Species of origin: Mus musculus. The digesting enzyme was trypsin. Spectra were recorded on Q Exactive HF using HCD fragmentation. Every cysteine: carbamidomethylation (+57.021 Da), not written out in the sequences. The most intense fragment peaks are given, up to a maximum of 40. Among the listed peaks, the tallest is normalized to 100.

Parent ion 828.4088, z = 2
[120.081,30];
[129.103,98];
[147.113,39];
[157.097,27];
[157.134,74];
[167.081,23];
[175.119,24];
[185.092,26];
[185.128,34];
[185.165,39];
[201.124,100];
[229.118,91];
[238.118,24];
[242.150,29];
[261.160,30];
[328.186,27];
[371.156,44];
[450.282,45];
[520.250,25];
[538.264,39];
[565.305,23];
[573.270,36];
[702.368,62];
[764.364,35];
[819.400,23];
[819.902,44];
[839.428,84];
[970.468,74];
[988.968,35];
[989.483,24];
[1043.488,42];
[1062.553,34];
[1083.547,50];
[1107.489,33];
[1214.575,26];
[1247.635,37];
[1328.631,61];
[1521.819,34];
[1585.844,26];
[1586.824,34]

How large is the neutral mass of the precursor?
From (m/z − 1.00728) × 2 we get 1654.803 Da.

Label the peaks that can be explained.
y1 +K 147.113; y3 +RF 450.282; y4 +D 565.305; y5 +H 702.368; y6 +H 839.428; y7 +M 970.468; y8 +L 1083.547; y10 +NM 1328.631; b2 +DI 229.118; b3 +V 328.186; b5 +NM 573.270; y1-H2O 129.103; a2 201.124; prec-H2O++ 819.400; prec-NH3++ 819.902; imm(F) 120.081

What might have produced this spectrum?
DIVNMLMHHDRFK (prob. 0.99)

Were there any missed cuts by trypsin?
Missed after R11; count 1.